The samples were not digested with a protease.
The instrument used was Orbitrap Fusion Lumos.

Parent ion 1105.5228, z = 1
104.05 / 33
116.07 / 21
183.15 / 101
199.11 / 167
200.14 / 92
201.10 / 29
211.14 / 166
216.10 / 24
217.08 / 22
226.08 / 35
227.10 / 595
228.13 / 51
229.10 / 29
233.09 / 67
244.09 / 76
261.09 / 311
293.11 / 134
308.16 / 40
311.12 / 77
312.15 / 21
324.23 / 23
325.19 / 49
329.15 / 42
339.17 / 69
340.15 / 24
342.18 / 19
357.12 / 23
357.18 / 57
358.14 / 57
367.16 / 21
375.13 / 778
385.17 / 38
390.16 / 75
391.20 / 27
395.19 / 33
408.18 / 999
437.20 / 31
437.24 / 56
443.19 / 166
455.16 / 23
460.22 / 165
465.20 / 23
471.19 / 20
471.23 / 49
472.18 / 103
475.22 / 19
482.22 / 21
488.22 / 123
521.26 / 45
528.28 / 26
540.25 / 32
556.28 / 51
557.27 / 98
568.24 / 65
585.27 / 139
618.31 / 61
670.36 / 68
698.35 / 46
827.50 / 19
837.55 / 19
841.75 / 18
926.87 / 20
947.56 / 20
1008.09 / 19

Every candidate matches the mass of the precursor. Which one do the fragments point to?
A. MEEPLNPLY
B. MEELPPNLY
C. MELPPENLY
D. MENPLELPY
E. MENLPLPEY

Answer: E, MENLPLPEY.

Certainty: 0.99
Marked peaks: y_2 311.12; y_3 408.18; y_4 521.26; y_5 618.31; b_2 261.09; b_3 375.13; b_4 488.22; b_5 585.27; b_6 698.35; y_2-H2O 293.11; y_3-H2O 390.16; b_4-NH3 471.19; b_5-NH3 568.24; a_2 233.09; a_4 460.22; a_5 557.27; a_6 670.36; internal LP-CO 183.15; internal PE-CO 199.11; internal NL-CO 200.14; internal LP 211.14; internal EN-CO 216.10; internal EN-H2O 226.08; internal PE 227.10; internal NL 228.13; internal EN 244.09; internal LPL 324.23; internal NLP 325.19; internal ENL-H2O 339.17; internal ENL 357.18; internal PLPE 437.24; imm(M) 104.05